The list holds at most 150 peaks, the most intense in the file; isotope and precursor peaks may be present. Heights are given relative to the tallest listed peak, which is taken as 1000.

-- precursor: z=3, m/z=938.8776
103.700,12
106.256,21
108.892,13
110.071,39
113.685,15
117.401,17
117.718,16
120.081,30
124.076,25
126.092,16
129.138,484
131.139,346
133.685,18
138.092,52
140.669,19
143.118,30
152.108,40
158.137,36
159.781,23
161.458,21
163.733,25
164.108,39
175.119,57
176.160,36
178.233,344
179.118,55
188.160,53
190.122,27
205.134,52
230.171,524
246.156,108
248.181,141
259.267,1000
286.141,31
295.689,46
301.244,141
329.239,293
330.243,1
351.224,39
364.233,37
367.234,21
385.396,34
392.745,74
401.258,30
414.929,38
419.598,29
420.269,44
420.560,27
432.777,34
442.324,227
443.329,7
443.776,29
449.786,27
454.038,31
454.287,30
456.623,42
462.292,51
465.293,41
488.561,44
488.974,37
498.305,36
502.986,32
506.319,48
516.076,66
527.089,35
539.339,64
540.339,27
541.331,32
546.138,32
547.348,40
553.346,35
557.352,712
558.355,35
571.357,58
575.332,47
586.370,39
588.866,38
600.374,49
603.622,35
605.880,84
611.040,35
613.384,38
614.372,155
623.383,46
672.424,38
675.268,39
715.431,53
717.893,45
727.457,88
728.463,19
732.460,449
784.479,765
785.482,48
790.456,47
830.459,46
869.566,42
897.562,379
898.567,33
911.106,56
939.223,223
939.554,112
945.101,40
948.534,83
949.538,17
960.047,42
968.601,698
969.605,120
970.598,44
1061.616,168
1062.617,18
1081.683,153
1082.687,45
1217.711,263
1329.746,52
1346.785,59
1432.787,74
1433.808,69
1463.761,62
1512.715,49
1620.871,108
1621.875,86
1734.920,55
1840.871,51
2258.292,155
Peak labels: 175.12 -> y1 +R; 246.16 -> y2 +A; 732.46 -> y4 +K(+229.16)E; 948.53 -> y6 +TD; 1061.62 -> y7 +L; 1217.71 -> y9 +GV; 1432.79 -> y11 +SQ; 1620.87 -> y13 +ST; 2258.29 -> y20; 329.24 -> b1 +(+229.16)-V; 442.32 -> b2 +L; 557.35 -> b3 +N(+0.98); 614.37 -> b4 +G; 727.46 -> b5 +L; 784.48 -> b6 +G; 897.56 -> b7 +I; 968.60 -> b8 +A; 1081.68 -> b9 +I; 715.43 -> y4-NH3; 830.46 -> y5-NH3; 539.34 -> b3-H2O; 301.24 -> a1; 869.57 -> a7; 286.14 -> internal LN(+0.98)G; 230.17 -> cleaved tag; 129.14 -> reporter; 131.14 -> reporter; 330.24 -> b1 13C; 443.33 -> b2 13C; 540.34 -> b3-H2O 13C; 558.36 -> b3 13C; 728.46 -> b5 13C; 785.48 -> b6 13C; 898.57 -> b7 13C; 949.54 -> y6 13C; 969.61 -> b8 13C; 1062.62 -> y7 13C; 1082.69 -> b9 13C; 1621.88 -> y13 13C
Rank 1: (+229.16)-VLN(+0.98)GLGIAIISTSQGVLTDK(+229.16)EAR
How sure: high
Formula: C118[13C]8H218N30[15N]2O39 | Error: -5.6 ppm | Matched intensity: 59% | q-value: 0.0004 | Protein: Small ribosomal subunit protein uS8 (rpsH, P12879) | Position in protein: 97-119 | Residues whose order the peaks leave open: S11-T12, S13-Q14, G15-V16, T18-D19, K20-E21

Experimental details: Sample: Bacillus subtilis PY79. Experimental condition: strain: PY79; material: mature spores; extract: high pH reversed-phase peptide fraction; fraction: 7. The proteins had been digested by trypsin. Spectra were acquired on Orbitrap Fusion.